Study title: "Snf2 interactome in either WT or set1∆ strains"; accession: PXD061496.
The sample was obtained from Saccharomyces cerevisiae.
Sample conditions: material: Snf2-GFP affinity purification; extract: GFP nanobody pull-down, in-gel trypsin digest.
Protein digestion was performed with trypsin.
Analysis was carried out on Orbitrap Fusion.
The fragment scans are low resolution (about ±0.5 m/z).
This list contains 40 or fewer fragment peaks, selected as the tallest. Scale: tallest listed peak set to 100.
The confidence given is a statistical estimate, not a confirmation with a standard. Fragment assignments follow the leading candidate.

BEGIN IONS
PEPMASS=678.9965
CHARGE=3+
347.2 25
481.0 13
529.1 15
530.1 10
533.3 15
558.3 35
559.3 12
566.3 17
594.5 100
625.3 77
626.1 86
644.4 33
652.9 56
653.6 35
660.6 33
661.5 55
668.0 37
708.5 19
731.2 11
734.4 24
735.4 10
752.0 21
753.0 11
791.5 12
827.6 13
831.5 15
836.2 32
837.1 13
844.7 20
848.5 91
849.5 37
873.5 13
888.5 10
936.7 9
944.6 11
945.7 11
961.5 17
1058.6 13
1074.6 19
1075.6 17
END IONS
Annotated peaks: y3 = 347.2 | y5 = 533.3 | b4 = 558.3 | b4 13C = 559.3 | b10++ = 594.5 | b12++ = 708.5 | y7 = 734.4 | y7 13C = 735.4 | b13++ = 752.0 | y8-NH3 = 831.5 | b15-H2O++ = 836.2 | y8 = 848.5 | y8 13C = 849.5 | b7 = 873.5 | y9 = 961.5 | b9 = 1074.6
Possible peptides:
- (cam)-C(cam)LNLISDSNINNSSVAEK: doubtful
Neutral mass: 2033.968 Da